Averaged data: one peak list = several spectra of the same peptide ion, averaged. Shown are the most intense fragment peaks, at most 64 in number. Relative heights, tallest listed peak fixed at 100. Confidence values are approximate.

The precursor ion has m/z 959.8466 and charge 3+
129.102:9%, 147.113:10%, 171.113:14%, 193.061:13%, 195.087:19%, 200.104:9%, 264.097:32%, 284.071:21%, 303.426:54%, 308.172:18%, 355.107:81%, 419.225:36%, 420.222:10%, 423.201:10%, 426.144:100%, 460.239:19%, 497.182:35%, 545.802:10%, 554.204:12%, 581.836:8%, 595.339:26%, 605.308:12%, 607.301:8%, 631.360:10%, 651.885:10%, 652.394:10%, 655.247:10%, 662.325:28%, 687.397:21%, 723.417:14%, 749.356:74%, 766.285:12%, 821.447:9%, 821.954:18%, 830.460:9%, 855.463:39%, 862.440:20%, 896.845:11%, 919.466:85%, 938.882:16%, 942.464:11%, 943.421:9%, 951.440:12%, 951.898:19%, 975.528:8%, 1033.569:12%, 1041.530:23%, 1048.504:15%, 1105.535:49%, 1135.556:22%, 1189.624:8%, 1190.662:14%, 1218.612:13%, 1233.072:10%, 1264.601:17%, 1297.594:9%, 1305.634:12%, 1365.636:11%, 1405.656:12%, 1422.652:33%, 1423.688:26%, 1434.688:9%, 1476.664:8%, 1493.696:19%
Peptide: GHIINKGEAIGVIAAQSIGEPGTQLTM(ox)R
Match confidence: moderate
Other possibilities: GHLINKGEAIGVIAAQSIGEPGTQLTM(ox)R - very low
Interpreted peaks, assuming the first:
  919.466 y8
  1105.535 y10
  855.463 y8-CH4SO
  595.339 b12++
  1041.530 y10-CH4SO
  687.397 b14++
  195.087 b2
  460.239 y8++
  308.172 b3
  821.954 b17-NH3++
  1048.504 y9
  1218.612 y11
  1305.634 y12
  1033.569 b10
  652.394 b13++ isotope
  545.802 b11++
  423.201 y3
  651.885 b13++
  821.447 b17-H2O++
  830.460 b17++

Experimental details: Sample: Escherichia coli. Fragmentation = HCD.